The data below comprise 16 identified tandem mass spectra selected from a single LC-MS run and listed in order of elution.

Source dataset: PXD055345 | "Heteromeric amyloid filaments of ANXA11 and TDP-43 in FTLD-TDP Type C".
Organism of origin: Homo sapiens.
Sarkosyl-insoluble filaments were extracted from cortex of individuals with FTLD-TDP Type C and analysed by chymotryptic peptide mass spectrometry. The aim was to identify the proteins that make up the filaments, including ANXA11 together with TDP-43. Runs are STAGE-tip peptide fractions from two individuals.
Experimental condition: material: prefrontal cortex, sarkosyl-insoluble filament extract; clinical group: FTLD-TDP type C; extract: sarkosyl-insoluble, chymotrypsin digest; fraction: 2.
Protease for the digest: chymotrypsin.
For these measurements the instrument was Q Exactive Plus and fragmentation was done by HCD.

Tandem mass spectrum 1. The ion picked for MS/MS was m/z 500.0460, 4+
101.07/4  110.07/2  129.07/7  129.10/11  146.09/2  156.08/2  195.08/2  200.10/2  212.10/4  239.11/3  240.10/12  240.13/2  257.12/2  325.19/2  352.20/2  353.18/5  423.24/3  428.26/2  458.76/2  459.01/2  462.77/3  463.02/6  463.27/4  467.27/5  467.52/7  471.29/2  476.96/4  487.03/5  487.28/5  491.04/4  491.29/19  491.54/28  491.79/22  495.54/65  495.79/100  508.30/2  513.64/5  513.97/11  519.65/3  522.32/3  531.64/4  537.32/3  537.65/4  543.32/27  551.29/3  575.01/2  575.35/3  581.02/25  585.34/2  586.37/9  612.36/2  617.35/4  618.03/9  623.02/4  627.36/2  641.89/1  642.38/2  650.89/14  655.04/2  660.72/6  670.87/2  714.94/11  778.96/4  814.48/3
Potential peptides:
1) QQLAQKEKVERDRKKL - 0.90
Theoretical neutral mass: 1996.1542 Da
Share of listed intensity explained: 59%
Measured neutral mass: 1996.155 Da
Marked peaks: precursor-NH3++++ (495.79) | precursor-H2O++++ (495.54) | y13+++ (543.32) | y14+++ (581.02) | y10++ (650.89) | b2-NH3 (240.10) | y11++ (714.94) | y9++ (586.37) | b3-NH3 (353.18) | y11+++ (476.96) | a1 (101.07) | y12++ (778.96) | y8++ (522.32) | b5-H2O (551.29) | b4-H2O (423.24) | b2-H2O (239.11) | y13++ (814.48) | y12+++ (519.65) | y10-H2O++ isotope (642.38) | internal-AQ (200.10) | b3-H2O (352.20) | b2 (257.12) | y10-H2O++ (641.89)

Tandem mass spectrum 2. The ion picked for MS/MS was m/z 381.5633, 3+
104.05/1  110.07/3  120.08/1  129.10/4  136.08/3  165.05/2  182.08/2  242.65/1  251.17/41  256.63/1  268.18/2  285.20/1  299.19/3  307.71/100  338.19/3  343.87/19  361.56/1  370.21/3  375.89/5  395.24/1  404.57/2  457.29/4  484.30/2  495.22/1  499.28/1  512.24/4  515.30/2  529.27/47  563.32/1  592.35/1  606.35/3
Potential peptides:
1) KREDLRRGL - 0.90
Theoretical neutral mass: 1141.6680 Da
Share of listed intensity explained: 79%
Measured neutral mass: 1141.668 Da
Marked peaks: y5++ (307.71) | b4 (529.27) | y4++ (251.17) | precursor-NH3+++ (375.89) | b4-NH3 (512.24) | y5-NH3++ (299.19) | b2-NH3 (268.18) | y4-NH3 (484.30) | b2 (285.20) | b4-NH3++ (256.63) | y4-NH3++ (242.65) | y8-NH3++ (499.28)

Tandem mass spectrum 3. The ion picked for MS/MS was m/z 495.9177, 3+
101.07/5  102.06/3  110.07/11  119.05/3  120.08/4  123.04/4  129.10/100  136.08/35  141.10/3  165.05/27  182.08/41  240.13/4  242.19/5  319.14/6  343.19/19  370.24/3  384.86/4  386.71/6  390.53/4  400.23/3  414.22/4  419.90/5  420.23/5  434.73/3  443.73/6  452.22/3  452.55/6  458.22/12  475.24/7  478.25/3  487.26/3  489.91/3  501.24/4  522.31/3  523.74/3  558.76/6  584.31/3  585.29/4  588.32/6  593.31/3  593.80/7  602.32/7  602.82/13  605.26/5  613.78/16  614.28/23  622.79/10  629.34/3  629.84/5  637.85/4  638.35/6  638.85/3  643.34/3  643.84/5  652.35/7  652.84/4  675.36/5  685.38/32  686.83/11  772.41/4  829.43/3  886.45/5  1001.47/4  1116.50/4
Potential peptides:
1) IKQDDGGSPIRHY - 0.99
Theoretical neutral mass: 1484.7372 Da
Share of listed intensity explained: 51%
Measured neutral mass: 1484.731 Da
Marked peaks: y1 (182.08) | imm Y (136.08) | y5 (685.38) | y11-NH3++ (614.28) | y5++ (343.19) | y11-H2O++ (613.78) | y12+++ (458.22) | imm H (110.07) | y12++ (686.83) | y11++ (622.79) | y3 (475.24) | y2 (319.14) | y10++ (558.76) | y8++ (443.73) | y4 (588.32) | y6++ (386.71) | imm Q (101.07) | y8 (886.45) | b2 (242.19) | b12++ (652.84) | y9 (1001.47) | y10 (1116.50) | y9++ (501.24) | y6 (772.41) | b3 (370.24) | b11++ (584.31) | precursor-H2O+++ (489.91) | y7 (829.43)

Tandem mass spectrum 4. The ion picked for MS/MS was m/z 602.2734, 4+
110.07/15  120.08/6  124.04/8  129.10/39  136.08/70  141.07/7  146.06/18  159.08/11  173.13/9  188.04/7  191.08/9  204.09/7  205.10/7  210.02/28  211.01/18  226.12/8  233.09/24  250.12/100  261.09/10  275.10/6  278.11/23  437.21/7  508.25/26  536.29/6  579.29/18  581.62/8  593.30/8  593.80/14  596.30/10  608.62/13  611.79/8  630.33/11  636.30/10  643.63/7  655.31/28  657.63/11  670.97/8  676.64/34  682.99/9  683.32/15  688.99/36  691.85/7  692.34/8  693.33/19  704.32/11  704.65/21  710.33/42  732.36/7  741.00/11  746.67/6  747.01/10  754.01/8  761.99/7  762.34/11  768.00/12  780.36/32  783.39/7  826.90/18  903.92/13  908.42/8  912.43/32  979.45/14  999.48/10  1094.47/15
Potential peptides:
1) NYTGM[+15.9949]GNSTNKKDAQSNAARDF - 0.99
Theoretical neutral mass: 2405.0666 Da
Share of listed intensity explained: 52%
Measured neutral mass: 2405.064 Da
Marked peaks: a2 (250.12) | imm Y (136.08) | y20+++ (710.33) | y19+++ (676.64) | y7 (780.36) | y17++ (912.43) | y4 (508.25) | b2 (278.11) | y6 (693.33) | y5 (579.29) | y15++ (826.90) | y10 (1094.47) | y9 (979.45) | y17+++ (608.62) | y17-NH3++ (903.92) | y18+++ (657.63) | internal-TG (159.08) | b2-NH3 (261.09) | y8 (908.42) | y11++ (611.79) | y14++ (783.39) | internal-TG-H2O (141.07) | y3 (437.21) | imm F (120.08)

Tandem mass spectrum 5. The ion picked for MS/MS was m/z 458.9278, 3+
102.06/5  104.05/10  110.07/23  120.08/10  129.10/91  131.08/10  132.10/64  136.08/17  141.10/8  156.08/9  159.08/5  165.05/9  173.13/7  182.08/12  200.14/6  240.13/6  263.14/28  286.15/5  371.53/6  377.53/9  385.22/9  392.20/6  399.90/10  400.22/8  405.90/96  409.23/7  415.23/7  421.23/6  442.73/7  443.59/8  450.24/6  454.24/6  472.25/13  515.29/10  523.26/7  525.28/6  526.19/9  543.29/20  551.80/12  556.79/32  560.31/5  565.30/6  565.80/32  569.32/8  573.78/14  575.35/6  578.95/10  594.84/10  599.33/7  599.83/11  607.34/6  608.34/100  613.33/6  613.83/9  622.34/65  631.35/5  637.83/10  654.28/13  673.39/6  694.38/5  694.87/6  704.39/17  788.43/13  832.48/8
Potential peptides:
1) REVSAKERSSLL - 0.99
Theoretical neutral mass: 1373.7627 Da
Share of listed intensity explained: 35%
Measured neutral mass: 1373.762 Da
Marked peaks: b11++ (622.34) | y1 (132.10) | b10-H2O++ (556.79) | b10++ (565.80) | b5-H2O++ (263.14) | b5 (543.29) | y6 (704.39) | b4 (472.25) | a5 (515.29) | b11-NH3++ (613.83) | b3 (385.22) | y7 (832.48) | b5-H2O (525.28) | y5 (575.35) | b4-H2O (454.24) | b11-H2O++ (613.33) | b7-NH3++ (392.20) | b2 (286.15) | imm E (102.06)

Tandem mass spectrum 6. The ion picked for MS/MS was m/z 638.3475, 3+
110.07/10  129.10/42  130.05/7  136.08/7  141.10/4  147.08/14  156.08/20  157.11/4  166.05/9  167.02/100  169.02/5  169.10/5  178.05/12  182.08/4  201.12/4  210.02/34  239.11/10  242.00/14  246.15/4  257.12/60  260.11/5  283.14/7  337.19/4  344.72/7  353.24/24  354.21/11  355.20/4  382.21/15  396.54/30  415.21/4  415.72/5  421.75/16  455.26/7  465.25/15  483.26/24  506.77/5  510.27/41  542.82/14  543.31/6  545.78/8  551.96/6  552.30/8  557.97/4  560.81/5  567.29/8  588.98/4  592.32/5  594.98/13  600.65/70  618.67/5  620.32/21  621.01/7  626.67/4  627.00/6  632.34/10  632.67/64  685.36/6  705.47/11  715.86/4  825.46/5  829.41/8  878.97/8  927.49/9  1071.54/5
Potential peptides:
1) RSKEQAELEAARQRQL - 0.90
Theoretical neutral mass: 1912.0239 Da
Share of listed intensity explained: 15%
Measured neutral mass: 1912.021 Da
Marked peaks: precursor-NH3+++ (632.67) | y7++ (421.75) | y9++ (542.82) | precursor-H2O+++ (632.34) | b7 (829.41) | y15++ (878.97) | b12++ (685.36) | y7-NH3 (825.46) | b9 (1071.54) | b7++ (415.21)

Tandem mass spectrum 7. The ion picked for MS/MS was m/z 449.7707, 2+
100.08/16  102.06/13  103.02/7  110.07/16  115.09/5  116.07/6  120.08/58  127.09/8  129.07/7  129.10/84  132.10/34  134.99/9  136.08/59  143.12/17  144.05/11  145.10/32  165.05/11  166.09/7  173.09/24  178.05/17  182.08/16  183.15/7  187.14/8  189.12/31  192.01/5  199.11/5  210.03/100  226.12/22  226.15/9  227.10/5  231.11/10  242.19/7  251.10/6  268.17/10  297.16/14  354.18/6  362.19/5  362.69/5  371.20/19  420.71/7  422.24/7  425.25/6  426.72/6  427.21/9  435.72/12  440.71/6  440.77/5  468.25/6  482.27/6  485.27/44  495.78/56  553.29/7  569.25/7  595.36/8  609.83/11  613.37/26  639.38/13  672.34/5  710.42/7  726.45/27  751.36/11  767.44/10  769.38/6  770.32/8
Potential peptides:
1) ATLKPQAGL - 0.99
Theoretical neutral mass: 897.5284 Da
Share of listed intensity explained: 28%
Measured neutral mass: 897.527 Da
Marked peaks: y5 (485.27) | y1 (132.10) | a2 (145.10) | y2 (189.12) | y7 (726.45) | y6 (613.37) | b2 (173.09) | internal-PQA (297.16) | b6 (639.38) | b3-H2O (268.17) | b8 (767.44) | b7 (710.42) | internal-PQAG (354.18) | y5-NH3 (468.25) | internal-KPQA (425.25) | precursor-H2O++ (440.77)

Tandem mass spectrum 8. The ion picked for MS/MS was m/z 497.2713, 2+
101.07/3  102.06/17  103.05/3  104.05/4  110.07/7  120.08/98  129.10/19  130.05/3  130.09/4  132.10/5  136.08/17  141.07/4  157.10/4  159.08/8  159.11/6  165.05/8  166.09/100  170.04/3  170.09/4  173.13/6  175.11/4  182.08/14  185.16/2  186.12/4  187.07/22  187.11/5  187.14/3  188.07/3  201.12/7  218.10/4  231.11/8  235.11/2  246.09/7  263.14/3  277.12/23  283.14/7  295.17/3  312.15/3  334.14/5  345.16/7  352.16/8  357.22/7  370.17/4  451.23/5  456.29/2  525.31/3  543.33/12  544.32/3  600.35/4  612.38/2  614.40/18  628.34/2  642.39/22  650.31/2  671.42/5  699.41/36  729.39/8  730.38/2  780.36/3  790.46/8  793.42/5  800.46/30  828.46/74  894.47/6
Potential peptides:
1) VTRVSVGEF - 0.99
Theoretical neutral mass: 992.5291 Da
Share of listed intensity explained: 74%
Measured neutral mass: 992.528 Da
Marked peaks: y1 (166.09) | imm F (120.08) | b8 (828.46) | b7 (699.41) | a8 (800.46) | y2-H2O (277.12) | internal-GE (187.07) | b6 (642.39) | internal-VG-CO (129.10) | a6 (614.40) | imm E (102.06) | b5 (543.33) | internal-GE-CO (159.08) | b3 (357.22) | b2 (201.12) | internal-VS-CO (159.11) | y8 (894.47) | a2 (173.13) | internal-VS (187.11) | y3-H2O (334.14) | y7 (793.42) | a7 (671.42) | internal-VG (157.10) | b5-H2O (525.31) | b4 (456.29)

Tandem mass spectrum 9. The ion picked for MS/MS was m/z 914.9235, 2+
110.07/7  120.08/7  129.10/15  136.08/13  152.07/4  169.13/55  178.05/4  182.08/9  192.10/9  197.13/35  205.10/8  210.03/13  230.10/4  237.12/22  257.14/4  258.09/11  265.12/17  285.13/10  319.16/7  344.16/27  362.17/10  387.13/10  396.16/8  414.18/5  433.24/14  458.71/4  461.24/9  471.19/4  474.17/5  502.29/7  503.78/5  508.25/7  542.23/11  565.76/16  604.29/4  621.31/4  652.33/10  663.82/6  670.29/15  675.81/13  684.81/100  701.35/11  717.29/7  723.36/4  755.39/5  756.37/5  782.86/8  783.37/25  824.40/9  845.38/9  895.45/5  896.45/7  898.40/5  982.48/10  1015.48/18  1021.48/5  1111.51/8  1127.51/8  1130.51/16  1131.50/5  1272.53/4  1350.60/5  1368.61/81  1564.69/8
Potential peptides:
1) YTPVPC[+57.0215]ESATAKAVDGY - 0.99
Theoretical neutral mass: 1827.8349 Da
Share of listed intensity explained: 61%
Measured neutral mass: 1827.832 Da
Marked peaks: y13++ (684.81) | y13 (1368.61) | internal-PV-CO (169.13) | internal-PV (197.13) | b3-H2O (344.16) | a2 (237.12) | b2 (265.12) | a4 (433.24) | imm Y (136.08) | y13-H2O++ (675.81) | internal-PC[+57.0215] (258.09) | y10 (982.48) | internal-PC[+57.0215]E (387.13) | y6 (652.33) | b3 (362.17) | y8 (824.40) | b4 (461.24) | y1 (182.08) | y11 (1111.51) | y15++ (782.86) | internal-PC[+57.0215]ES (474.17) | y13-H2O (1350.60) | y9 (895.45) | internal-PC[+57.0215]-CO (230.10) | y7 (723.36)

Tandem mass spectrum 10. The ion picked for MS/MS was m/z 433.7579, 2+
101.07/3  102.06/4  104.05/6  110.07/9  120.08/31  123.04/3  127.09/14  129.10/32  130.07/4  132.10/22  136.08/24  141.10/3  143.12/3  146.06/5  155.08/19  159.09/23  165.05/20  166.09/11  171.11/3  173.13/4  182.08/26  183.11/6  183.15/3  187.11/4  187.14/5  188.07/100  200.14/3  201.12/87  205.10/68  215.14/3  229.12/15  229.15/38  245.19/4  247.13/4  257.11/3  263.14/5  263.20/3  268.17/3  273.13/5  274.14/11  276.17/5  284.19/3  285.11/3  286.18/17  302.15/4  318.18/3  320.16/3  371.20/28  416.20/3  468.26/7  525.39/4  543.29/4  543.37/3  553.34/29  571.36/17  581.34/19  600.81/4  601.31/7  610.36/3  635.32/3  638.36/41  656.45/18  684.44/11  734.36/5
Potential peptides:
1) RVDPIGPL - 0.99
Theoretical neutral mass: 865.5022 Da
Share of listed intensity explained: 23%
Measured neutral mass: 865.501 Da
Marked peaks: b6 (638.36) | y2 (229.15) | a5 (553.34) | b3 (371.20) | y1 (132.10) | b5 (581.34) | y3 (286.18) | b4 (468.26) | a6 (610.36)

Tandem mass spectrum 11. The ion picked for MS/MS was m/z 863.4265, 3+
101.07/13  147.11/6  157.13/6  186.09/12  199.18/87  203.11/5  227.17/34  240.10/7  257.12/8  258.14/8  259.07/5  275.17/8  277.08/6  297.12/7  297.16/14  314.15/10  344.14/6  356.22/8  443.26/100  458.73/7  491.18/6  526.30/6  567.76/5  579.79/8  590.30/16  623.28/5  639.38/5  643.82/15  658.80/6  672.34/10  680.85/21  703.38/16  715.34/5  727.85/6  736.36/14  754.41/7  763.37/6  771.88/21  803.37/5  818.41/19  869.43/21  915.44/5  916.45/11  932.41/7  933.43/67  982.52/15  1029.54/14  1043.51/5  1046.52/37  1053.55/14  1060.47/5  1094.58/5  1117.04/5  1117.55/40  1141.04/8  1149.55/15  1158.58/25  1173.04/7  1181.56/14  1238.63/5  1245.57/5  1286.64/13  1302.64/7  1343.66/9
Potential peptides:
1) LIEM[+15.9949]EQRLEQGQAIDDLM[+15.9949]PAQK - 0.99
Theoretical neutral mass: 2587.2622 Da
Share of listed intensity explained: 89%
Measured neutral mass: 2587.258 Da
Marked peaks: y4 (443.26) | a2 (199.18) | y8 (933.43) | y10 (1117.55) | y9 (1046.52) | b2 (227.17) | b9 (1158.58) | y8-CH4SO (869.43) | b13++ (771.88) | y7 (818.41) | y6 (703.38) | y5 (590.30) | y9-CH4SO (982.52) | y20-CH4SO++ (1149.55) | b10++ (643.82) | b12++ (736.36) | internal-PAQ (297.16) | y20++ (1181.56) | y10-CH4SO (1053.55) | b8 (1029.54) | imm Q (101.07) | b10 (1286.64) | internal-QG (186.09) | b7 (916.45) | b11++ (672.34) | internal-QGQ (314.15) | b11 (1343.66) | b9++ (579.79) | y2 (275.17) | y2-NH3 (258.14) | internal-GQA (257.12) | b3 (356.22) | y12 (1302.64) | b7++ (458.73) | y20-NH3++ (1173.04) | y7-CH4SO (754.41) | b13-NH3++ (763.37) | internal-EM[+15.9949] (277.08) | internal-DDLM[+15.9949] (491.18) | y1 (147.11) | internal-IDD (344.14) | y5-CH4SO (526.30) | b12-NH3++ (727.85) | y12-CH4SO (1238.63) | y19++ (1117.04) | y18++ (1043.51) | b9-CH4SO (1094.58) | y6-CH4SO (639.38) | internal-EM[+15.9949]-H2O (259.07)

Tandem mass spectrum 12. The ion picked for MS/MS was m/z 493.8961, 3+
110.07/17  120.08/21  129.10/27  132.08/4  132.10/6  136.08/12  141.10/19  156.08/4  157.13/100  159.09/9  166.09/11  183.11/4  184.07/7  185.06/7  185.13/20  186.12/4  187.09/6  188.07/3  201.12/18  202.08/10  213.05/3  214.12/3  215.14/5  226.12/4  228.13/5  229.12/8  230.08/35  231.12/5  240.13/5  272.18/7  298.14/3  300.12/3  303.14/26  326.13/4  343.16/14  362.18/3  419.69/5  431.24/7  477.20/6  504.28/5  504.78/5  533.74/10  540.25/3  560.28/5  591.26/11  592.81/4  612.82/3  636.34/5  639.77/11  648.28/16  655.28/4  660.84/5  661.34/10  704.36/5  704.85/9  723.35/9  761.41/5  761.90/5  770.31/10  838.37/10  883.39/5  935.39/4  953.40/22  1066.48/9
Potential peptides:
1) ALNDLDDYEKHF - 0.99
Theoretical neutral mass: 1478.6678 Da
Share of listed intensity explained: 65%
Measured neutral mass: 1478.666 Da
Marked peaks: a2 (157.13) | internal-ND (230.08) | y2 (303.14) | y7 (953.40) | imm F (120.08) | b2 (185.13) | internal-DL-CO (201.12) | imm H (110.07) | y10++ (648.28) | internal-LND (343.16) | imm Y (136.08) | y10-NH3++ (639.77) | y9++ (591.26) | y1 (166.09) | y8++ (533.74) | internal-ND-CO (202.08) | y6 (838.37) | y5 (723.35) | y8 (1066.48) | internal-DL (229.12) | y3 (431.24) | y7++ (477.20) | internal-LN (228.13) | y6++ (419.69) | y4 (560.28) | y7-H2O (935.39) | y5++ (362.18)

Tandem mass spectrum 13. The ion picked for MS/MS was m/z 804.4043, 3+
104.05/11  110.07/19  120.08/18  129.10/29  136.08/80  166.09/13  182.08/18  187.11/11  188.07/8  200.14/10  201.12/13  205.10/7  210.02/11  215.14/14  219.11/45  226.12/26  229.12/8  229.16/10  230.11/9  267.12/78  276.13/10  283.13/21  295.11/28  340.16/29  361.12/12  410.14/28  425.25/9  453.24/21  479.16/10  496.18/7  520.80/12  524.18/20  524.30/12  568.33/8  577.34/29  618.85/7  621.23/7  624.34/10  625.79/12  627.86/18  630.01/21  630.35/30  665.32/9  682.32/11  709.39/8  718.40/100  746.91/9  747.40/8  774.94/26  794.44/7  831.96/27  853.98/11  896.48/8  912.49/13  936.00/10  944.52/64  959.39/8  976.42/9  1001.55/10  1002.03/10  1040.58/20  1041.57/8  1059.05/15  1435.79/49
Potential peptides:
1) YMDNPQNLPSGSSRVGAIKLTY - 0.90
Theoretical neutral mass: 2410.1951 Da
Share of listed intensity explained: 60%
Measured neutral mass: 2410.191 Da
Marked peaks: y14++ (718.40) | imm Y (136.08) | a2 (267.12) | y18++ (944.52) | y14 (1435.79) | internal-NPQ (340.16) | b2 (295.11) | b3 (410.14) | y16++ (831.96) | y15++ (774.94) | internal-PQ (226.12) | internal-PQNL (453.24) | y2 (283.13) | b4 (524.18) | y1 (182.08) | y20++ (1059.05) | internal-LT (215.14) | y4 (524.30) | internal-MDN (361.12) | imm M (104.05) | y19++ (1001.55) | y18-NH3++ (936.00) | b8 (976.42) | b8-NH3 (959.39) | y14-H2O++ (709.39) | b5 (621.23) | a4 (496.18)

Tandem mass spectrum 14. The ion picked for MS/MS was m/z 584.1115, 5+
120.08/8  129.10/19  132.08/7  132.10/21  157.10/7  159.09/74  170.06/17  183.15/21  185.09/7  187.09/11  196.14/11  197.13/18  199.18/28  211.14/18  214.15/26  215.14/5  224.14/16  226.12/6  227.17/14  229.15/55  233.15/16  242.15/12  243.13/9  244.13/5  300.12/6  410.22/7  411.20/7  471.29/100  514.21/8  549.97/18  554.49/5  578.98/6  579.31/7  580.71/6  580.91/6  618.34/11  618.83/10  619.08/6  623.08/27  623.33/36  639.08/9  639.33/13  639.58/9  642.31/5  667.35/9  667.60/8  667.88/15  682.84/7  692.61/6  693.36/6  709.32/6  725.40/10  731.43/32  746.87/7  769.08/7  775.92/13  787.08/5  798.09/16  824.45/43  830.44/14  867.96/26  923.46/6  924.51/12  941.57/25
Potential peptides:
1) QLWPSDVDKLSPTDNLPRGSRAHITL - 0.90
Theoretical neutral mass: 2915.5254 Da
Share of listed intensity explained: 40%
Measured neutral mass: 2915.521 Da
Marked peaks: imm W (159.09) | y15++ (824.45) | a2 (214.15) | y16++ (867.96) | y1 (132.10) | y15+++ (549.97) | y22+++ (798.09) | y2 (233.15) | b2-H2O (224.14) | y12++ (667.88) | y23+++ (830.44) | y14++ (775.92) | y17++ (924.51) | b2 (242.15) | y13++ (725.40) | internal-PSDVD (514.21) | b3-H2O (410.22) | y21+++ (769.08) | b3-NH3 (411.20) | y16+++ isotope (579.31) | precursor-NH3^5 isotope (580.91) | precursor-NH3^5 (580.71) | y16+++ (578.98) | internal-PSD (300.12) | internal-PSDVDK (642.31) | y2-H2O (215.14)

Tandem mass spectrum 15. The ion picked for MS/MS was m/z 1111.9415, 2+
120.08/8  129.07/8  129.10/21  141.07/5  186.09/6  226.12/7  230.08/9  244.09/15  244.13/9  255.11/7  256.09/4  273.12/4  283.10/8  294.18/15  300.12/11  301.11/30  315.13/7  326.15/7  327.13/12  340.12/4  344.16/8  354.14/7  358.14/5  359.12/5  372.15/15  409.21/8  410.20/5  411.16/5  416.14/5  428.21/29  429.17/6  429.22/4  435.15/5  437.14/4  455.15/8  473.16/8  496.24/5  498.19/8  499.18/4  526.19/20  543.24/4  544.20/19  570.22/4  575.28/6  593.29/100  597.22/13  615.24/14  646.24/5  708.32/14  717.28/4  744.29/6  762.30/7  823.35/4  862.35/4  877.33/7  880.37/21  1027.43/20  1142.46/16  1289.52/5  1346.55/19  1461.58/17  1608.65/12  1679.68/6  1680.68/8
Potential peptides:
1) AGGDAGDAFDGFDFGDDPSDKF - 0.99
Theoretical neutral mass: 2221.8712 Da
Share of listed intensity explained: 80%
Measured neutral mass: 2221.868 Da
Marked peaks: y5 (593.29) | b4 (301.11) | internal-PSDK (428.21) | y8 (880.37) | y9 (1027.43) | b7-H2O (526.19) | y12 (1346.55) | b7 (544.20) | y13 (1461.58) | y10 (1142.46) | y2 (294.18) | b5 (372.15) | internal-GDA (244.09) | y6 (708.32) | b8 (615.24) | b8-H2O (597.22) | y14 (1608.65) | internal-DPS (300.12) | internal-GGD (230.08) | internal-DK (244.13) | b2 (129.07) | imm F (120.08) | a5 (344.16) | b4-H2O (283.10) | y3 (409.21) | y15 isotope (1680.68) | b5-H2O (354.14) | internal-AGDA (315.13) | b9 (762.30) | b10 (877.33) | y15 (1679.68) | y5-H2O (575.28) | b3 (186.09) | b9-H2O (744.29) | y4 (496.24) | internal-DGFD (435.15) | y11 (1289.52) | b6-H2O (411.16) | internal-DAGD (359.12) | y8-H2O (862.35) | a4 (273.12) | y7 (823.35)

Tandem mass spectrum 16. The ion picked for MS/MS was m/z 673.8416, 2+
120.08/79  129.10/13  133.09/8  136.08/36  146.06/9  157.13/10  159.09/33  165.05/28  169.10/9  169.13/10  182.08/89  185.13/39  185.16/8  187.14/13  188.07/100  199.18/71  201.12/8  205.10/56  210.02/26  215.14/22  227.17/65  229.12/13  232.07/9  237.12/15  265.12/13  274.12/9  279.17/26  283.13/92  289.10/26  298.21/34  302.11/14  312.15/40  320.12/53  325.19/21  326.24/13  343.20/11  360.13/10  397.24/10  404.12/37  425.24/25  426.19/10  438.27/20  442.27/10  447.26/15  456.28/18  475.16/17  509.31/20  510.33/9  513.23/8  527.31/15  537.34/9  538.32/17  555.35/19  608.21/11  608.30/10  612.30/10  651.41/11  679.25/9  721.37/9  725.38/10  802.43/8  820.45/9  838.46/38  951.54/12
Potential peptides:
1) LALVSALAC[+57.0215]GADW - 0.99
Theoretical neutral mass: 1345.6700 Da
Share of listed intensity explained: 19%
Measured neutral mass: 1345.669 Da
Marked peaks: y1 (205.10) | y2 (320.12) | b2 (185.13) | b3 (298.21) | imm W (159.09) | b6 (555.35) | y2-H2O (302.11) | y5 (608.21) | a2 (157.13) | b6-H2O (537.34) | y6 (679.25)